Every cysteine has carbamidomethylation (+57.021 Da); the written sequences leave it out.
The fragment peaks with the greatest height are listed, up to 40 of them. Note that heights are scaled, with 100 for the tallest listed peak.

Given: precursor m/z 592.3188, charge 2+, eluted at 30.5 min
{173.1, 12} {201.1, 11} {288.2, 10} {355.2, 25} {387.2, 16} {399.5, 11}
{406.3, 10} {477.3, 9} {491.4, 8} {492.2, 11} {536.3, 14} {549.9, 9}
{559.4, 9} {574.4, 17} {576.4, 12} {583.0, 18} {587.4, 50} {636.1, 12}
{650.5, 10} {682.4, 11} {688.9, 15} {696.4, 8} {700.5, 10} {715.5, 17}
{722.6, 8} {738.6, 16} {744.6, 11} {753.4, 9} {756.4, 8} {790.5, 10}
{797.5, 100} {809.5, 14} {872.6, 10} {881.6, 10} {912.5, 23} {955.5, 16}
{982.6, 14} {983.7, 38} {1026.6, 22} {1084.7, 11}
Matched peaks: a2 = 173.1, b2 = 201.1, y2 = 288.2, b4 = 387.2, y7 2+ = 399.5, y5 = 587.4, y6-H2O = 682.4, y6 = 700.5, y7 = 797.5, b8 = 809.5, y8 = 912.5, y9 = 983.7, y10 = 1084.7
Sequence: VTADPLPDSLR (very strong, 99%)
Modified residues: none | Calculated monoisotopic mass: 1182.6245 Da | Precursor error: -1.2 ppm | Bond coverage: 8 of 10 | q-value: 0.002 | Observed mass: 1182.623 Da

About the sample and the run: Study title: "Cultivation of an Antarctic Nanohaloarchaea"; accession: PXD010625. Sample conditions: run type: fraction series; organism: Candidatus Nanohaloarchaeum antarcticus with Halorubrum lacusprofundi (enrichment co-culture); material: cells (whole cell protein extract); extract: SDS-PAGE gel slice, in-gel trypsin digest; fraction: gel slice 175-315 kDa. Enzyme: trypsin. The instrument was Orbitrap Fusion Lumos. Fragment tolerance: 0.5 m/z.